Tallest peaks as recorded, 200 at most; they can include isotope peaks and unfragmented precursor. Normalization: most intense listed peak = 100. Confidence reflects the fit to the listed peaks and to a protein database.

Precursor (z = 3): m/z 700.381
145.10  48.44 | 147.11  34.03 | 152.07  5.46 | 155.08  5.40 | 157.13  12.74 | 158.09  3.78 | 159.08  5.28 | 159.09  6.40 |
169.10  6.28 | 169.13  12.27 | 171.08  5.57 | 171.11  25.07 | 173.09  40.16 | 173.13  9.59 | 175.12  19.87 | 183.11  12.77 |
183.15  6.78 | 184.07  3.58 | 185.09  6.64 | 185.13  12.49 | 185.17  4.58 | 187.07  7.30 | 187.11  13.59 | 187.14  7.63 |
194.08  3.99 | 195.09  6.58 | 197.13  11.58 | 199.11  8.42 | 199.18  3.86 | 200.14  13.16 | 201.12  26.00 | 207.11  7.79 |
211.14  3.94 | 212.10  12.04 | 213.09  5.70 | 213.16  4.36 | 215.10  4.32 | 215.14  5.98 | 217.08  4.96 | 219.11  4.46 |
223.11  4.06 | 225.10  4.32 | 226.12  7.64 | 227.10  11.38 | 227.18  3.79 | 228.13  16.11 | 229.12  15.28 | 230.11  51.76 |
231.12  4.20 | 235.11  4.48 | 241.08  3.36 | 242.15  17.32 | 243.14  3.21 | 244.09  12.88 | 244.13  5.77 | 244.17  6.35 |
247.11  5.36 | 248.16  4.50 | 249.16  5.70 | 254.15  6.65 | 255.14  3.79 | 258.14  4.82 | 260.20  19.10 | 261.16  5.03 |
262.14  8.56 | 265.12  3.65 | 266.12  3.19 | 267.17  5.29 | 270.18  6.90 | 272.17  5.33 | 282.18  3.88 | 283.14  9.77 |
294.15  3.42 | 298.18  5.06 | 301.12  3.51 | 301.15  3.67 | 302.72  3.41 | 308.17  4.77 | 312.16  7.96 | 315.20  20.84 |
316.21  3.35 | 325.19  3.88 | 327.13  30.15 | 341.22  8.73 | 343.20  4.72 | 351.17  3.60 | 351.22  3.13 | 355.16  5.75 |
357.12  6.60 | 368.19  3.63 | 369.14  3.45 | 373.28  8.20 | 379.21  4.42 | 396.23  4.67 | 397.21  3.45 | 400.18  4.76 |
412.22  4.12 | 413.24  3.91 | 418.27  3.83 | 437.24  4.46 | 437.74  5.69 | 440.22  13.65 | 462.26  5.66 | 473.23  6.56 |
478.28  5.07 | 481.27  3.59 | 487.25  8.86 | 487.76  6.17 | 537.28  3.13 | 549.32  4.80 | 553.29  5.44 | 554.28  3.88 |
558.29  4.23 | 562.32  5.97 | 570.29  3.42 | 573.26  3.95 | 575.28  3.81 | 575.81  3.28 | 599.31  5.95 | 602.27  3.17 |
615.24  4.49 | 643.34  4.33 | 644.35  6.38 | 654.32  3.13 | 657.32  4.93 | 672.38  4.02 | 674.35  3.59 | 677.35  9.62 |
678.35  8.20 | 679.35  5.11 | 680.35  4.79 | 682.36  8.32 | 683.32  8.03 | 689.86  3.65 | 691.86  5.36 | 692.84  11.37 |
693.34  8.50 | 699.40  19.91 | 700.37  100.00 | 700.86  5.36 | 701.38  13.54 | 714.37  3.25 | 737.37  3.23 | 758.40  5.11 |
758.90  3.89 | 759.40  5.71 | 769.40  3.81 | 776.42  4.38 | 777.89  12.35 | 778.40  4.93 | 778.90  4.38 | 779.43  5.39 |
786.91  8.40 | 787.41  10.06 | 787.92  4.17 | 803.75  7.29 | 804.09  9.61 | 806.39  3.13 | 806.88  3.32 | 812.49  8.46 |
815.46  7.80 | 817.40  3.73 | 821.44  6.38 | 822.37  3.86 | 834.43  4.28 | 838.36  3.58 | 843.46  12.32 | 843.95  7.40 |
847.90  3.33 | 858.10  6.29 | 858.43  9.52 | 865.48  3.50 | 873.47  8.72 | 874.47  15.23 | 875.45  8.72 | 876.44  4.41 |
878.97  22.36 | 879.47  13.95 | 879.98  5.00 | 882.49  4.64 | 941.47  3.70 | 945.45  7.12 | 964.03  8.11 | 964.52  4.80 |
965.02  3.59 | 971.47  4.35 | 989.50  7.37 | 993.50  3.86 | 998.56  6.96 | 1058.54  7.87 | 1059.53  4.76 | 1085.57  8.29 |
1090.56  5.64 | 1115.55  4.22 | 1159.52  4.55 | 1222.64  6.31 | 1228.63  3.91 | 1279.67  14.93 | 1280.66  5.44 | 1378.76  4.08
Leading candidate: TAGIALGHVGHSADLPNDILK
Probability correct: 99%
Other contenders: n/a
PTMs: none; Matched intensity: 31%; Backbone bonds with an ion: 15 of 20; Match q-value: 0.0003; Protein's organism: Caenorhabditis elegans
Marked peaks: 145.10 is a2; 147.11 is y1; 155.08 is b2-H2O; 173.09 is b2; 187.14 is y3^2; 212.10 is b3-H2O; 230.11 is b3; 231.12 is b3 isotope; 242.15 is int AGI; 260.20 is y2; 294.15 is int GHV; 308.17 is int LGH; 315.20 is a4; 316.21 is a4 isotope; 325.19 is b4-H2O; 327.13 is int PND; 343.20 is b4; 373.28 is y3; 379.21 is int ALGH; 396.23 is b5-H2O; 397.21 is int ADLP; 440.22 is int DLPN; 689.86 is y13^2; 691.86 is b15-H2O^2; 758.40 is y14^2; 758.90 is y14^2 isotope; 759.40 is y14^2 2nd isotope; 786.91 is y15^2; 787.41 is y15^2 isotope; 812.49 is y7; 843.46 is y16^2; 843.95 is y16^2 isotope; 878.97 is y17^2; 879.47 is y17^2 isotope; 964.03 is y19^2; 964.52 is y19^2 isotope; 965.02 is y19^2 2nd isotope; 998.56 is y9; 1085.57 is y10; 1222.64 is y11; 1279.67 is y12

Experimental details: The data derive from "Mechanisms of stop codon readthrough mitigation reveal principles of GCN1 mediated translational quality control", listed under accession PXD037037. Species in the dataset: Caenorhabditis elegans and Homo sapiens. The proteins underwent trypsin digestion. The spectra come from Q Exactive HF, and fragmentation was by HCD.